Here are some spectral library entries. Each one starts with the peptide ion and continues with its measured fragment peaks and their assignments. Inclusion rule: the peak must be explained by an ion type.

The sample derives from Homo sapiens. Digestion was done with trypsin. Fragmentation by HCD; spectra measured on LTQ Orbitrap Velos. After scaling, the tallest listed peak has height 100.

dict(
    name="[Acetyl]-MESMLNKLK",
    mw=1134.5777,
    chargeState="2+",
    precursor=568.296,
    mz=[129.102, 146.063, 102.055, 174.058, 104.053, 147.112, 833.486, 962.529, 615.416, 260.195, 130.086, 746.456, 502.331, 372.120, 390.131, 303.099],
    RelativeIntensity=[100, 90, 73, 58, 55, 53, 39, 30, 28, 28, 27, 27, 20, 20, 18, 17],
    ann=["y1-H2O", "a1", "immonium E", "b1", "immonium M", "y1", "y7", "y8", "y5", "y2", "y1-NH3", "y6", "y4", "b3-H2O", "b3", "b2"]
)
Certainty: high, 99%